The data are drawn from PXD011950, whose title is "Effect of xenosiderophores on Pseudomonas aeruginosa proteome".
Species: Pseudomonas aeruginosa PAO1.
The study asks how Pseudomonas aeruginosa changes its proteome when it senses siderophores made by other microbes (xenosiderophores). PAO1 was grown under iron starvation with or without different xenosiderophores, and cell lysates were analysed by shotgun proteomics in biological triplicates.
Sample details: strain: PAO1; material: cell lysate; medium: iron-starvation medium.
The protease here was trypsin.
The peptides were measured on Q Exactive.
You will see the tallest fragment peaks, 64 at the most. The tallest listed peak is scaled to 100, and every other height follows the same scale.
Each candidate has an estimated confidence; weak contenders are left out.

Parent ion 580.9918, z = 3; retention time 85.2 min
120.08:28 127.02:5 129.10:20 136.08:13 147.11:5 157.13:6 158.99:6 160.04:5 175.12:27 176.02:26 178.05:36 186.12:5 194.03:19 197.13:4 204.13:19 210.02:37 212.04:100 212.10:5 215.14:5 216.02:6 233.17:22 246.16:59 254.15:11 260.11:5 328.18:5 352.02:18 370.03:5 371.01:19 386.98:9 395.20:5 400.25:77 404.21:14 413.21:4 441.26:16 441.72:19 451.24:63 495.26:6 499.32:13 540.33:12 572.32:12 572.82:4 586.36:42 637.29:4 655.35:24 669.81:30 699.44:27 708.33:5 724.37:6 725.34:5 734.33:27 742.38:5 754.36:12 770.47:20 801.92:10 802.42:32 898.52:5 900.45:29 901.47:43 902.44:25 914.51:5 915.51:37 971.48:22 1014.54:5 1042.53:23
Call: RGLNVDSTGAAISVPVGK (confidence 99%)
Modified residues: none
Chemical formula: C74H129N23O25
Calculated mass: 1739.9530 Da
Error: +0.3 ppm
Intensity explained: 34%
Bond coverage: 13 of 17
Observed mass: 1739.954 Da
Order not fixed by the main ion series: R1-N4, P15-V16
Ions assigned: 400.25 y4, 586.36 y6, 900.45 b9, 699.44 y7, 655.35 b6, 1042.53 b11, 971.48 b10, 129.10 y1-H2O, 770.47 y8, 441.72 b9-H2O²⁺, 204.13 y2, 441.26 b4, 499.32 y5, 540.33 b5, 254.15 int(PVG), 724.37 b7-H2O, 742.38 b7, 898.52 y10, 328.18 b6²⁺, 147.11 y1, 1014.54 a11, 186.12 y2-H2O, 413.21 b8-H2O²⁺